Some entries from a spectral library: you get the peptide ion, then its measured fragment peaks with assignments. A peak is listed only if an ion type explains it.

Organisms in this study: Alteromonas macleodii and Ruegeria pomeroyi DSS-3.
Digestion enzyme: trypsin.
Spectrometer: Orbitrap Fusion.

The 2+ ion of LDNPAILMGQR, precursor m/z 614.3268
m/z=157.133 RelativeIntensity=41 assignment=int AI-CO
m/z=169.097 RelativeIntensity=29 assignment=int PA
m/z=175.119 RelativeIntensity=79 assignment=y1
m/z=185.128 RelativeIntensity=23 assignment=int AI
m/z=201.123 RelativeIntensity=34 assignment=a2
m/z=229.117 RelativeIntensity=50 assignment=b2
m/z=283.141 RelativeIntensity=22 assignment=int NPA
m/z=343.162 RelativeIntensity=28 assignment=b3
m/z=360.198 RelativeIntensity=29 assignment=y3
m/z=491.238 RelativeIntensity=51 assignment=y4
m/z=604.322 RelativeIntensity=93 assignment=y5
m/z=717.406 RelativeIntensity=75 assignment=y6
m/z=788.444 RelativeIntensity=41 assignment=y7
m/z=885.501 RelativeIntensity=100 assignment=y8
m/z=999.528 RelativeIntensity=22 assignment=y9
P(correct): 99%